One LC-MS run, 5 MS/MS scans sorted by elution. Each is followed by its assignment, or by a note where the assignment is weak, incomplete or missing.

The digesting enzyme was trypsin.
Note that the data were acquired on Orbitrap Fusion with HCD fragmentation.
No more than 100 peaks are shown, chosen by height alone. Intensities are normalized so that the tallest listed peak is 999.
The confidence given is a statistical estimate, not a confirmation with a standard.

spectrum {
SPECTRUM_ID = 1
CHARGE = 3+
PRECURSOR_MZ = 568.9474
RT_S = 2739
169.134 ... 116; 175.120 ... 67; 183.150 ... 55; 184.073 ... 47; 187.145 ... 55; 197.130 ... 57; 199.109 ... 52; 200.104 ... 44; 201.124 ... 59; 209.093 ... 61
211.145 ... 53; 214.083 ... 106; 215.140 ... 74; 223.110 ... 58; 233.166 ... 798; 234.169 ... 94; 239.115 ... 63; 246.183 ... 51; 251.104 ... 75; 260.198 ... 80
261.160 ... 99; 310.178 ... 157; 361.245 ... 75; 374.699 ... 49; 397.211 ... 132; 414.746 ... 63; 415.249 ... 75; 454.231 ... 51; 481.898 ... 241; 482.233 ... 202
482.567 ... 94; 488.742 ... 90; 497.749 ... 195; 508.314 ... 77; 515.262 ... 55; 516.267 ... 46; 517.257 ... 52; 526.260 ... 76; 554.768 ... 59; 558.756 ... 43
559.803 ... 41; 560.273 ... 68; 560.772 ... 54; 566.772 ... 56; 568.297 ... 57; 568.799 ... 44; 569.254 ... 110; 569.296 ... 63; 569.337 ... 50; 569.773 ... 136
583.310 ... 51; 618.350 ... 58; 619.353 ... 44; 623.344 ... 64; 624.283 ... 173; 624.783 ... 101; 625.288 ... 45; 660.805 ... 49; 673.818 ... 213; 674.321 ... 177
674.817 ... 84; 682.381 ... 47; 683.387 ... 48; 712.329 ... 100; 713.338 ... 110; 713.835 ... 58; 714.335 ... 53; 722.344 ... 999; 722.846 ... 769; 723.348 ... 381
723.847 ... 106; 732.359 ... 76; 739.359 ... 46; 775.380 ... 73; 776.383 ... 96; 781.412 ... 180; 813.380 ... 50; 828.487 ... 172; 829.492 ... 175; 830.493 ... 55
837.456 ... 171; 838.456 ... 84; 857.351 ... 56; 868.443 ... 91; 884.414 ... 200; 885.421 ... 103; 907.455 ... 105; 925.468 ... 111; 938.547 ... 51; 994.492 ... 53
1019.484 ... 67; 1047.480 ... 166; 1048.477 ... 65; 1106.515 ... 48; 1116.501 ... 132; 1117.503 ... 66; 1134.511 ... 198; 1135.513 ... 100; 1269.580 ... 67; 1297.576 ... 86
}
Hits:
1. FIPVDREDTAYSYK via the M+1 peak: firm
What each peak is: {"310.178": "y2+", "397.211": "y3+", "199.109": "y3++", "560.273": "y4+", "732.359": "y6+", "566.772": "y9++", "624.283": "y10++", "673.818": "y11++", "722.344": "y12++", "481.898": "y12+++", "261.160": "b2+", "713.338": "y12-H2O++", "233.166": "a2+", "712.329": "internal PVDRED", "234.169": "a2+ isotope", "482.233": "y12+++ isotope", "482.567": "y12+++ 2nd isotope", "624.783": "y10++ isotope", "625.288": "y10++ 2nd isotope", "674.321": "y11++ isotope", "674.817": "y11++ 2nd isotope", "713.835": "y12-H2O++ isotope", "714.335": "y12-H2O++ 2nd isotope", "722.846": "y12++ isotope", "723.348": "y12++ 2nd isotope", "723.847": "y12++ 3rd isotope"}

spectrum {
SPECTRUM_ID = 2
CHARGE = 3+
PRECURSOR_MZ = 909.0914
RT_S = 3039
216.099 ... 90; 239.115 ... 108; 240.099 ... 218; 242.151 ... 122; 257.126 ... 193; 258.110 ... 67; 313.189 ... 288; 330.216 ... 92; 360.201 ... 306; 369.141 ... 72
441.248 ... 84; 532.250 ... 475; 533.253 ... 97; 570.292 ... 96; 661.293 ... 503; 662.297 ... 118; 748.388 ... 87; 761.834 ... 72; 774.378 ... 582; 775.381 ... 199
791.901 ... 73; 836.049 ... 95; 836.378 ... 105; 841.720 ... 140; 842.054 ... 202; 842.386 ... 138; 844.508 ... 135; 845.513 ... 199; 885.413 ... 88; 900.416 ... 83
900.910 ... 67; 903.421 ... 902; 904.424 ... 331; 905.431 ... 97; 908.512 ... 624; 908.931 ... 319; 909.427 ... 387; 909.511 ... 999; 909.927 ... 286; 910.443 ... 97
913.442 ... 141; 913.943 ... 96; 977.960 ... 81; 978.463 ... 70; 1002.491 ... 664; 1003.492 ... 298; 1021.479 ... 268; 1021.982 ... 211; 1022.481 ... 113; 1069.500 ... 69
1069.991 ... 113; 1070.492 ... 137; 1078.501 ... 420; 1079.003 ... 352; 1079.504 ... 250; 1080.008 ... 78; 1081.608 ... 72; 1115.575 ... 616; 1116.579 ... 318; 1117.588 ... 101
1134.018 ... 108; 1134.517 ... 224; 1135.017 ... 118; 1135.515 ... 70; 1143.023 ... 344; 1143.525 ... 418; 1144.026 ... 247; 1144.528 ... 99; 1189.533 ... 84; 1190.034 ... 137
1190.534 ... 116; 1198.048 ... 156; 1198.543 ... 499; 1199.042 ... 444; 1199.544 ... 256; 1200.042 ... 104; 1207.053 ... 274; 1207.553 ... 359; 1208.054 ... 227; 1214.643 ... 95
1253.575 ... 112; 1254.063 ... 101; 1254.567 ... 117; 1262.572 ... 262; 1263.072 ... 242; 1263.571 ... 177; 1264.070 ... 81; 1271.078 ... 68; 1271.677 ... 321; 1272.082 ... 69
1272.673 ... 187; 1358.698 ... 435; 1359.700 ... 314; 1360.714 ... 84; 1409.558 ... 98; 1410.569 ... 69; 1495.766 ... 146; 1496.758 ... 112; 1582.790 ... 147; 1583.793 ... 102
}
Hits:
1. ALQQENSENESHSGVLVELEGDNAR: firm
What each peak is: {"360.201": "y3+", "532.250": "y5+", "661.293": "y6+", "774.378": "y7+", "903.421": "y8+", "1002.491": "y9+", "1115.575": "y10+", "1214.643": "y11+", "1271.677": "y12+", "1358.698": "y13+", "1495.766": "y14+", "748.388": "y14++", "1582.790": "y15+", "791.901": "y15++", "913.442": "y17++", "977.960": "y18++", "1021.479": "y19++", "1078.501": "y20++", "1143.023": "y21++", "1207.053": "y22++", "1271.078": "y23++", "313.189": "b3+", "441.248": "b4+", "570.292": "b5+", "900.416": "b8+", "885.413": "y8-H2O+", "1069.500": "y20-H2O++", "1069.991": "y20-NH3++", "1134.018": "y21-H2O++", "1134.517": "y21-NH3++", "1198.048": "y22-H2O++", "1198.543": "y22-NH3++", "1262.572": "y23-NH3++", "240.099": "internal QE-H2O", "242.151": "internal LQ", "257.126": "internal QQ", "258.110": "internal QE", "533.253": "y5+ isotope", "662.297": "y6+ isotope", "775.381": "y7+ isotope", "904.424": "y8+ isotope", "905.431": "y8+ 2nd isotope", "913.943": "y17++ isotope", "978.463": "y18++ isotope", "1003.492": "y9+ isotope", "1021.982": "y19++ isotope", "1022.481": "y19++ 2nd isotope", "1070.492": "y20-NH3++ isotope", "1079.003": "y20++ isotope", "1079.504": "y20++ 2nd isotope", "1080.008": "y20++ 3rd isotope", "1116.579": "y10+ isotope", "1117.588": "y10+ 2nd isotope", "1135.017": "y21-NH3++ isotope", "1135.515": "y21-NH3++ 2nd isotope", "1143.525": "y21++ isotope", "1144.026": "y21++ 2nd isotope", "1144.528": "y21++ 3rd isotope", "1199.042": "y22-NH3++ isotope", "1199.544": "y22-NH3++ 2nd isotope", "1200.042": "y22-NH3++ 3rd isotope", "1207.553": "y22++ isotope", "1208.054": "y22++ 2nd isotope", "1263.072": "y23-NH3++ isotope", "1263.571": "y23-NH3++ 2nd isotope", "1264.070": "y23-NH3++ 3rd isotope", "1272.673": "y12+ isotope", "1359.700": "y13+ isotope", "1360.714": "y13+ 2nd isotope", "1496.758": "y14+ isotope", "1583.793": "y15+ isotope"}

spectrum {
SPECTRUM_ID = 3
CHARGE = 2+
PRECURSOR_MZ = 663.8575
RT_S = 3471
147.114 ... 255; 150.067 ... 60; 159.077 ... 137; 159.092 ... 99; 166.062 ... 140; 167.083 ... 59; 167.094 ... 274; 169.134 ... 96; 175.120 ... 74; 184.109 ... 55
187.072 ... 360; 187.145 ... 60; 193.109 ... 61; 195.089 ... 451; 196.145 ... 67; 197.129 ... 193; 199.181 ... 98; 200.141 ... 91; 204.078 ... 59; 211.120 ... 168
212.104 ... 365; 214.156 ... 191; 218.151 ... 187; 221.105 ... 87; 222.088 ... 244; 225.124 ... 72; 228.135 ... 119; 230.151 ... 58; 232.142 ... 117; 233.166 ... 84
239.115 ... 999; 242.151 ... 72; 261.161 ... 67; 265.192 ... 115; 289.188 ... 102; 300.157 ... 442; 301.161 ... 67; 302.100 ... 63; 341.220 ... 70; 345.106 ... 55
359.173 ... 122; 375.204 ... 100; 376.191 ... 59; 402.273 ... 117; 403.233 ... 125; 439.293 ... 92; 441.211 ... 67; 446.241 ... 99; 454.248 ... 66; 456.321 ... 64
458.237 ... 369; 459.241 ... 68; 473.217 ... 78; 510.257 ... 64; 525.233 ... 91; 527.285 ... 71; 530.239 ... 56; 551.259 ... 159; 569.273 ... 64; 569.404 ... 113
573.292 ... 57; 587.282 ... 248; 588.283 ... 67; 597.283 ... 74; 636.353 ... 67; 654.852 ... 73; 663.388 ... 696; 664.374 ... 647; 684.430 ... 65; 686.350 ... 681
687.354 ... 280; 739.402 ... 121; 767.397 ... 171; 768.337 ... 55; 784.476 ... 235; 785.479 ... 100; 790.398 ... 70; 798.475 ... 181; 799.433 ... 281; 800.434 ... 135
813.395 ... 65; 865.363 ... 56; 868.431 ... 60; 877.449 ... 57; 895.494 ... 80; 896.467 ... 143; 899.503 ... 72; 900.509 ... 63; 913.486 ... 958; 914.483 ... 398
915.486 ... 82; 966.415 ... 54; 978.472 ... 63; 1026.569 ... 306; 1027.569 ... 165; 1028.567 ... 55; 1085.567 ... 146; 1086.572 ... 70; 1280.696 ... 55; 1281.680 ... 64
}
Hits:
1. DALLNIVEPEGR via the M+1 peak: firm
What each peak is: {"175.120": "y1+", "232.142": "y2+", "458.237": "y4+", "587.282": "y5+", "686.350": "y6+", "799.433": "y7+", "913.486": "y8+", "1026.569": "y9+", "187.072": "b2+", "300.157": "b3+", "527.285": "b5+", "441.211": "y4-NH3+", "569.273": "y5-H2O+", "510.257": "b5-NH3+", "159.077": "a2+", "654.852": "p-NH3++", "341.220": "internal LLN", "301.161": "b3+ isotope", "459.241": "y4+ isotope", "588.283": "y5+ isotope", "687.354": "y6+ isotope", "800.434": "y7+ isotope", "914.483": "y8+ isotope", "915.486": "y8+ 2nd isotope", "1027.569": "y9+ isotope", "1028.567": "y9+ 2nd isotope"}

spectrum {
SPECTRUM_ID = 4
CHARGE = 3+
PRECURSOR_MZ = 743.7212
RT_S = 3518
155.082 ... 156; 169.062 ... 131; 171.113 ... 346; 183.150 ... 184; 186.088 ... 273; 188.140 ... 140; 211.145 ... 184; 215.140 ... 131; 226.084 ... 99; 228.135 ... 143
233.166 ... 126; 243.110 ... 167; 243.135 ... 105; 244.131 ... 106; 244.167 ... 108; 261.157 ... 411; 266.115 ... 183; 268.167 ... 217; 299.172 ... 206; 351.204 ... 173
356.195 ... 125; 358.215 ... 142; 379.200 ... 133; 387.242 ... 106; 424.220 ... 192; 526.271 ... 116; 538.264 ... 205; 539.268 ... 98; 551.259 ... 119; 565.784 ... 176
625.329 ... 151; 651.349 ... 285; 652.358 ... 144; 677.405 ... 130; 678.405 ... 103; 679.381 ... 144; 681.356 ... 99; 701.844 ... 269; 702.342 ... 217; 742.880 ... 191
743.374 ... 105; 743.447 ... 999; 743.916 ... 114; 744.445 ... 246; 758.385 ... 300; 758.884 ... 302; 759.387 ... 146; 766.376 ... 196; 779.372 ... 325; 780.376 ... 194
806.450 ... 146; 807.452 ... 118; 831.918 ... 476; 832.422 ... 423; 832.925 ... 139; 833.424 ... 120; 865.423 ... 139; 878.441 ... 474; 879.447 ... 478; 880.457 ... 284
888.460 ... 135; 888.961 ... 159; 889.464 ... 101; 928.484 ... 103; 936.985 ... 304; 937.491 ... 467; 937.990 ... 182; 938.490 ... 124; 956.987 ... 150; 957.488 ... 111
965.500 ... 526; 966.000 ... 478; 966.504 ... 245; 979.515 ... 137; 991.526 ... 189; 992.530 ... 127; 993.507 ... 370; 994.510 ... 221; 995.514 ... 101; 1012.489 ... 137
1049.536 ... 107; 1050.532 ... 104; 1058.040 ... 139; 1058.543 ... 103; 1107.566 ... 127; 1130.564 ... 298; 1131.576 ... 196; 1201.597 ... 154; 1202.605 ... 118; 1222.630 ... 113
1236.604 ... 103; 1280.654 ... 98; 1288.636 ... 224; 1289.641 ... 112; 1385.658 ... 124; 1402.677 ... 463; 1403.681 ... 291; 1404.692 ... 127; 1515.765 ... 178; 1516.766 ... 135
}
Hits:
1. LGQGPLFINSAHNLDINYNK via the M+1 peak: firm
What each peak is: {"261.157": "y2+", "424.220": "y3+", "538.264": "y4+", "651.349": "y5+", "766.376": "y6+", "993.507": "y8+", "1130.564": "y9+", "565.784": "y9++", "1201.597": "y10+", "1288.636": "y11+", "1402.677": "y12+", "701.844": "y12++", "1515.765": "y13+", "758.385": "y13++", "831.918": "y14++", "888.460": "y15++", "936.985": "y16++", "965.500": "y17++", "1058.040": "y19++", "171.113": "b2+", "299.172": "b3+", "356.195": "b4+", "244.131": "y2-NH3+", "1385.658": "y12-NH3+", "928.484": "y16-NH3++", "956.987": "y17-NH3++", "1049.536": "y19-NH3++", "155.082": "internal GP", "183.150": "internal PL-CO", "186.088": "internal GQ", "211.145": "internal PL", "228.135": "internal IN", "243.110": "internal GQG", "268.167": "internal GPL", "358.215": "internal PLF", "539.268": "y4+ isotope", "652.358": "y5+ isotope", "702.342": "y12++ isotope", "758.884": "y13++ isotope", "759.387": "y13++ 2nd isotope", "832.422": "y14++ isotope", "832.925": "y14++ 2nd isotope", "833.424": "y14++ 3rd isotope", "888.961": "y15++ isotope", "889.464": "y15++ 2nd isotope", "937.491": "y16++ isotope", "937.990": "y16++ 2nd isotope", "938.490": "y16++ 3rd isotope", "957.488": "y17-NH3++ isotope", "966.000": "y17++ isotope", "966.504": "y17++ 2nd isotope", "994.510": "y8+ isotope", "995.514": "y8+ 2nd isotope", "1058.543": "y19++ isotope", "1131.576": "y9+ isotope", "1202.605": "y10+ isotope", "1289.641": "y11+ isotope", "1403.681": "y12+ isotope", "1404.692": "y12+ 2nd isotope", "1516.766": "y13+ isotope"}

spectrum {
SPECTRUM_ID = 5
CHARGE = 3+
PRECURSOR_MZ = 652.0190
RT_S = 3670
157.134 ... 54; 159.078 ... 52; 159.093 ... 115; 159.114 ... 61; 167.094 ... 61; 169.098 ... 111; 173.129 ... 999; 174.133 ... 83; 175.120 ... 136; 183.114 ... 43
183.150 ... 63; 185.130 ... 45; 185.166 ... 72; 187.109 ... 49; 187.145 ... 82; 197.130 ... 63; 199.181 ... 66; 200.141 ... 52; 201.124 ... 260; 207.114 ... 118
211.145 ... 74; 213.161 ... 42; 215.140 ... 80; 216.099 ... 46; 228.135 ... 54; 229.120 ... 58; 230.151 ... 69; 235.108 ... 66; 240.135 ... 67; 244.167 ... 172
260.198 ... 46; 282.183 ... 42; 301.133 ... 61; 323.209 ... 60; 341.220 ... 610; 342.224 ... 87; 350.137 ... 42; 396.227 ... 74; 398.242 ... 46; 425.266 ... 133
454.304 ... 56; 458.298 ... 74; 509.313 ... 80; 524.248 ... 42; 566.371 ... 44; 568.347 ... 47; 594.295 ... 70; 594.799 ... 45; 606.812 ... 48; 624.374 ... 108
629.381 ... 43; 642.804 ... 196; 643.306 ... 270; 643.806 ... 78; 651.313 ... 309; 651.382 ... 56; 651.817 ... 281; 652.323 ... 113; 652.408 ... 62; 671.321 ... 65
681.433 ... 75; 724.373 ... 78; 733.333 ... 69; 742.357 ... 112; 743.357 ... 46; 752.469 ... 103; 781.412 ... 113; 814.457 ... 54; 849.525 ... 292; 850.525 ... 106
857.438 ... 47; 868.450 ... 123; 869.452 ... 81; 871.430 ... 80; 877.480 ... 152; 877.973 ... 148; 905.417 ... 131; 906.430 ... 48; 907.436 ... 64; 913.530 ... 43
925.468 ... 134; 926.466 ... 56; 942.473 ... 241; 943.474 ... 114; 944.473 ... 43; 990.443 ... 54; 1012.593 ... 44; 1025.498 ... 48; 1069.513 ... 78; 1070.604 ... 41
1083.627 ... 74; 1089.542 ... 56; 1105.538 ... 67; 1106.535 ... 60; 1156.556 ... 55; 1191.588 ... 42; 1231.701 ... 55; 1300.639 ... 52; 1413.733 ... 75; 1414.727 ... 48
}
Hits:
1. SIEVTH[Carbamidomethyl]FAYPALNLPPK: fair
What each peak is: {"244.167": "y2+", "341.220": "y3+", "454.304": "y4+", "568.347": "y5+", "681.433": "y6+", "752.469": "y7+", "849.525": "y8+", "425.266": "y8++", "1012.593": "y9+", "1083.627": "y10+", "877.480": "y15++", "201.124": "b2+", "724.373": "b6+", "871.430": "b7+", "942.473": "b8+", "1105.538": "b9+", "323.209": "y3-H2O+", "183.114": "b2-H2O+", "173.129": "a2+", "157.134": "internal AL-CO", "169.098": "internal PA", "183.150": "internal LP-CO", "185.130": "internal AL", "200.141": "internal LN-CO", "207.114": "internal AY-CO", "211.145": "internal LP", "228.135": "internal LN", "229.120": "internal EV", "235.108": "internal AY", "282.183": "internal PAL", "396.227": "internal PALN", "509.313": "internal PALNL", "524.248": "internal EVTH[Carbamidomethyl]", "174.133": "a2+ isotope", "342.224": "y3+ isotope", "850.525": "y8+ isotope", "943.474": "b8+ isotope", "944.473": "b8+ 2nd isotope", "1106.535": "b9+ isotope"}